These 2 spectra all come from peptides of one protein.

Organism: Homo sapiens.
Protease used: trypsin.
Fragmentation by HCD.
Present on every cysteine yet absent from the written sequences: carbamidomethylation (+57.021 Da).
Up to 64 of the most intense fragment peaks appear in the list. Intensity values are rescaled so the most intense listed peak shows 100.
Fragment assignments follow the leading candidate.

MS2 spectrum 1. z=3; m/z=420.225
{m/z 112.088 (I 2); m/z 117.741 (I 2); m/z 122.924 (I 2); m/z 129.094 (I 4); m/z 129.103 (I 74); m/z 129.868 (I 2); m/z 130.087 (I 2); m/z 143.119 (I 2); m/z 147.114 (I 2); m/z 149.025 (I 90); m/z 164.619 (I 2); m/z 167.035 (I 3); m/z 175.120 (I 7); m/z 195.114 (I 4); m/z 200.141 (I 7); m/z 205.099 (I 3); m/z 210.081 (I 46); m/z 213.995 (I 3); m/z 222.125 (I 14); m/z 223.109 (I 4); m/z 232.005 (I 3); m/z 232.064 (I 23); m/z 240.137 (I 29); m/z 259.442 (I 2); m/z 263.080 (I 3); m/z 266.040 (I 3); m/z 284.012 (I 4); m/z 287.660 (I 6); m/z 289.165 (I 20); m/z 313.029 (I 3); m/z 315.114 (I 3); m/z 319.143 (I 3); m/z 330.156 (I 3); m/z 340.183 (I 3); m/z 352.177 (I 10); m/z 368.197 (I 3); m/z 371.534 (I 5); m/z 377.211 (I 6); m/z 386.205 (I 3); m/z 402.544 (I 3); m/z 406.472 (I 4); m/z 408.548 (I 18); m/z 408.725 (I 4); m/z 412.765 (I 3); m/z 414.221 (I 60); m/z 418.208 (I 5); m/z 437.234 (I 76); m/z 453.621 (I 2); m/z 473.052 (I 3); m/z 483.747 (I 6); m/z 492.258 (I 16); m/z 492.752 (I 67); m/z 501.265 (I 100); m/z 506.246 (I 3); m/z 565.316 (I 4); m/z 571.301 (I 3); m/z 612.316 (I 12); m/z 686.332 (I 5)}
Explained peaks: 175.120 (y1 +R) | 289.165 (y2 +N) | 418.208 (y3 +E) | 287.660 (y4²⁺ +R) | 352.177 (y5²⁺ +E) | 408.725 (y6²⁺ +L) | 437.234 (y7²⁺ +G) | 501.265 (y8²⁺ +Q) | 565.316 (y9²⁺ +K) | 377.211 (y9³⁺) | 386.205 (b3 +EKQ) | 686.332 (y5-NH3) | 492.258 (y8-H2O²⁺) | 492.752 (y8-NH3²⁺) | 240.137 (b2-H2O) | 368.197 (b3-H2O) | 414.221 (precursor-H2O³⁺) | 112.088 (imm. R-NH3)
Leading candidate: EKQGLERENR, 99%

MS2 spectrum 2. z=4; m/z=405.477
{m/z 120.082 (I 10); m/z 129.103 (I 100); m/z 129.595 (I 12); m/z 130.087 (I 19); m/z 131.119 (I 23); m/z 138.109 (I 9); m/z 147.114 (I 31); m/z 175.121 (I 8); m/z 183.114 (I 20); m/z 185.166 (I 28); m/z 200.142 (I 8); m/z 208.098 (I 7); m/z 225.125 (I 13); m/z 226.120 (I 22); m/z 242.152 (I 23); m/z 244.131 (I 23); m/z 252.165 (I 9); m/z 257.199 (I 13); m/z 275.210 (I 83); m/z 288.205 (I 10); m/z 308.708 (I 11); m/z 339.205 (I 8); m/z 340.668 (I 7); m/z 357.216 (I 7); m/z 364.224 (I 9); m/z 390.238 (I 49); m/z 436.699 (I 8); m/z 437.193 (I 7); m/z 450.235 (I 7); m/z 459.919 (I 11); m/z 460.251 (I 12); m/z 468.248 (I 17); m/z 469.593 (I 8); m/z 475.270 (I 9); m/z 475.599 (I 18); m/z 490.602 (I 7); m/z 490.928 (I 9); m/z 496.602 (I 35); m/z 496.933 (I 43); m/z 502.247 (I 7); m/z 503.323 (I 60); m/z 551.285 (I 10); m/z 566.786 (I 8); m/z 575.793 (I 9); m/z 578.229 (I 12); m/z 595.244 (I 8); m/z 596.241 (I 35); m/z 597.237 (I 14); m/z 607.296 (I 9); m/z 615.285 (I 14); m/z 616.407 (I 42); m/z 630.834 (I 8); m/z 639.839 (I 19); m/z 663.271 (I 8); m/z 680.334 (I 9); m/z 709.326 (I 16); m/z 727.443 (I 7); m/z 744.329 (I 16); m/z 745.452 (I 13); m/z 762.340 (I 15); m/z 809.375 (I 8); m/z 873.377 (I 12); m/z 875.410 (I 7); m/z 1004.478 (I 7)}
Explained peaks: 147.114 (y1 +K) | 275.210 (y2 +K) | 138.109 (y2²⁺) | 390.238 (y3 +D) | 503.323 (y4 +L) | 252.165 (y4²⁺) | 616.407 (y5 +L) | 308.708 (y5²⁺) | 745.452 (y6 +E) | 575.793 (y9²⁺ +EM(ox)E) | 639.839 (y10²⁺ +K) | 459.919 (y11³⁺ +V) | 242.152 (b2 +IQ) | 502.247 (b8²⁺) | 129.103 (y1-H2O) | 130.087 (y1-NH3) | 257.199 (y2-H2O) | 129.595 (y2-NH3²⁺) | 727.443 (y6-H2O) | 364.224 (y6-H2O²⁺) | 566.786 (y9-H2O²⁺) | 630.834 (y10-H2O²⁺) | 225.125 (b2-NH3) | 244.131 (internal DK) | 339.205 (internal VKE-H2O) | 357.216 (internal VKE) | 460.251 (y11³⁺ 13C)
Leading candidate: IQVKEM(ox)EELLDKK, 99%

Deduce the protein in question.
Coiled-coil domain-containing protein 102B (CCDC102B, Q68D86).

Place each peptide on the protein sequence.
EKQGLERENR (372-381), IQVKEMEELLDKK (385-397).

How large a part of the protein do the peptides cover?
4% of the protein: 23 of 513 residues.